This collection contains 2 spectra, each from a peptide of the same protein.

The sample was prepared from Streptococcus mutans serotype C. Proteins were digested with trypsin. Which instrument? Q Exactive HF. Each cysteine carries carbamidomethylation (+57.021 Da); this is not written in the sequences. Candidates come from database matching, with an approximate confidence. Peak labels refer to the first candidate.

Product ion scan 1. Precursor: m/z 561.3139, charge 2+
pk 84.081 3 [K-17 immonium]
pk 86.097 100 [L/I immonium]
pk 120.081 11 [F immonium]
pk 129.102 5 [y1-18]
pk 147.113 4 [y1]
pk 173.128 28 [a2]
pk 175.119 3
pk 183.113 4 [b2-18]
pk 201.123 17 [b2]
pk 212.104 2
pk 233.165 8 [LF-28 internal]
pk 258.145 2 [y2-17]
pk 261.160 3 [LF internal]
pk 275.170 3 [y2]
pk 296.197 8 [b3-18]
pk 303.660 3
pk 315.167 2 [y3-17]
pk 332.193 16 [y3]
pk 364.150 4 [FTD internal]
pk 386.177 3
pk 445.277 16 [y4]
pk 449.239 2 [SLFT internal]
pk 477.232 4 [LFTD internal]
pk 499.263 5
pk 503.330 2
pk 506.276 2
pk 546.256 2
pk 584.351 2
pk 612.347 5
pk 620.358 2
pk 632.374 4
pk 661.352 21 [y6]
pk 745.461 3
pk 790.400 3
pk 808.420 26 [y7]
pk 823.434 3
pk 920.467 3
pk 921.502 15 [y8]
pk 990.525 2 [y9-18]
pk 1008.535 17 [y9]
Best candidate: ISLFTDIGQK
Match confidence: 99%
Competing matches: none

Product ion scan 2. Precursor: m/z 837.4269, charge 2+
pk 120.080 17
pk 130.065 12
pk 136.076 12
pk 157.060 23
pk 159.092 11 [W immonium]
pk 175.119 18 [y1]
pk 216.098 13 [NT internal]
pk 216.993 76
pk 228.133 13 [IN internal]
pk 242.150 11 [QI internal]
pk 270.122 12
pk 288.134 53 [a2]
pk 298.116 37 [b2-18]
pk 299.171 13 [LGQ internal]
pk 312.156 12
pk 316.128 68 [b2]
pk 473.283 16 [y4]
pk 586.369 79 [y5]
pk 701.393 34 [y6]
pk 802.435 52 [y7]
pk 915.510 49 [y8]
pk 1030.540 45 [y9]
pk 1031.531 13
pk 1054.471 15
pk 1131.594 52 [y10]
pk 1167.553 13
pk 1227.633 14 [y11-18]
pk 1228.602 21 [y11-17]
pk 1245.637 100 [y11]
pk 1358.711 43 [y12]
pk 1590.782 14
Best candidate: EWINTDLTDLGQIR
Match confidence: 99%
Competing matches: none

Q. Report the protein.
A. protein-serine/threonine phosphatase (IGS65_005505, A0AAX1K4X2).

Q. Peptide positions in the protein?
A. ISLFTDIGQK (3-12), EWINTDLTDLGQIR (58-71).

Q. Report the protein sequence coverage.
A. 24 of 247 residues; coverage 10%.